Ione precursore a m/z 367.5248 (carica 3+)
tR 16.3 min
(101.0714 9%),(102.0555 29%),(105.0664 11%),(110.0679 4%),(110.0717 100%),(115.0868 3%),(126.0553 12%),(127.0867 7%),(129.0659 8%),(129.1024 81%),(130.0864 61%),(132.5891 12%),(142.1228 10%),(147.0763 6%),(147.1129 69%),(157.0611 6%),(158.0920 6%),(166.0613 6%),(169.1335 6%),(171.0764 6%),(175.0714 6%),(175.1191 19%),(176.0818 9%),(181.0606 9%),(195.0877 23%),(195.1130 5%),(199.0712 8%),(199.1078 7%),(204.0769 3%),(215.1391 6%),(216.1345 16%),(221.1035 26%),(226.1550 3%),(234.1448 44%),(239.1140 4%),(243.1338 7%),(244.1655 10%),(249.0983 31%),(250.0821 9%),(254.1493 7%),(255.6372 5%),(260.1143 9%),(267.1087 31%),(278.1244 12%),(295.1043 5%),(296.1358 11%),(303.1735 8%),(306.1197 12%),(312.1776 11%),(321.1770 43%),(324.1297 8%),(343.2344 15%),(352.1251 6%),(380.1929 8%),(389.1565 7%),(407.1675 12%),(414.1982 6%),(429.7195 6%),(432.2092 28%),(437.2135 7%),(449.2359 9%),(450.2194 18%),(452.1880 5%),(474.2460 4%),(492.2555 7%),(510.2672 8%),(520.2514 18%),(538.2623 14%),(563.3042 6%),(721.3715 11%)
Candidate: IEHGTIESSK
Confidence: confident, 99%
Modifications: none
Monoisotopic mass: 1099.5510 Da
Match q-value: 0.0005
Neutral mass: 1099.553 Da
Cleavage: one end was not made by the enzyme
Fragment matches:
  147.1129 y1+
  234.1448 y2+
  321.1770 y3+
  450.2194 y4+
  563.3042 y5+
  721.3715 y7+
  429.7195 y8++
  243.1338 b2+
  380.1929 b3+
  437.2135 b4+
  538.2623 b5+
  129.1024 y1-H2O+
  130.0864 y1-NH3+
  216.1345 y2-H2O+
  432.2092 y4-H2O+
  520.2514 b5-H2O+
  215.1391 a2+
  510.2672 a5+
  147.0763 int SS-CO
  157.0611 int SS-H2O
  175.0714 int SS
  195.0877 int HG
  239.1140 int EH-CO
  249.0983 int EH-H2O
  267.1087 int EH
  278.1244 int HGT-H2O
  296.1358 int HGT
  306.1197 int EHG-H2O
  324.1297 int EHG
  102.0555 E immonium
  110.0717 H immonium

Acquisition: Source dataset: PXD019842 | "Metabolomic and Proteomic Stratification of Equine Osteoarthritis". Source organism: Equus caballus. The sample: material: synovial fluid; extract: native (no depletion). Enzyme used for proteolysis: trypsin. Instrument used: Q Exactive.